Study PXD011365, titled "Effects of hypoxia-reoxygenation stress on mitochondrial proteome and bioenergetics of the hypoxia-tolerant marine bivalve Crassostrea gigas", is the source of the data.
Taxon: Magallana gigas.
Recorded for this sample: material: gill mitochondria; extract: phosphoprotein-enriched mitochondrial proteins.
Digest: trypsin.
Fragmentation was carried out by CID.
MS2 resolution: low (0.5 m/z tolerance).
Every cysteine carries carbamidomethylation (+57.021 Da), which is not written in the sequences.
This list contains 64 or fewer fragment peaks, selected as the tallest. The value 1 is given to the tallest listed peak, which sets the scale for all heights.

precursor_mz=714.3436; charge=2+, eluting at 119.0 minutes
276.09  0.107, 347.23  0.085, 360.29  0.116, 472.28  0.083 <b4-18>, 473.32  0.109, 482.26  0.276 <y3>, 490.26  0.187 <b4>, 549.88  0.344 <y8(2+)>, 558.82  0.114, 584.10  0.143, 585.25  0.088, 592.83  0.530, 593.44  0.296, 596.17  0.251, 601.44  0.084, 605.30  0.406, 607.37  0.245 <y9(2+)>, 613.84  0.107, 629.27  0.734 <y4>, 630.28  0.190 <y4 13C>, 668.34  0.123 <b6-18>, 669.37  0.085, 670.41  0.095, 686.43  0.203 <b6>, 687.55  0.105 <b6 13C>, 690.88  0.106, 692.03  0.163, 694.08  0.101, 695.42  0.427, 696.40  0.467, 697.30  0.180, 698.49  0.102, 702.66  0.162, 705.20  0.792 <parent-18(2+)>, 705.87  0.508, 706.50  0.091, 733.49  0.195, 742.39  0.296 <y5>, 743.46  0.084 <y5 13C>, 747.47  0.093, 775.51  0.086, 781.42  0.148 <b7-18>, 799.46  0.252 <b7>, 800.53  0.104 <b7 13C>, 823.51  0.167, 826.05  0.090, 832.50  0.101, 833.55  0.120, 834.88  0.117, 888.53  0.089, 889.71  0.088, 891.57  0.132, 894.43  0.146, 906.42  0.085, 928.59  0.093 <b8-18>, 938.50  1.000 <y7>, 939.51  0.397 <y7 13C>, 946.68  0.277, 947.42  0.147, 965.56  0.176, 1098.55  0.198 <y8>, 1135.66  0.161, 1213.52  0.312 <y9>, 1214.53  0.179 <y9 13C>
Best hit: TLDCPVIFFCR, probability 0.99
Chemical formula: C64H98N16O17S2; Calculated monoisotopic mass: 1426.6737 Da; Error: -0.8 ppm; Matched intensity: 47%; Cleavages seen: 6 of 10; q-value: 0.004; Measured neutral mass: 1426.673 Da; Stretches of unproven order: T1-L2, P5-V6, F9-R11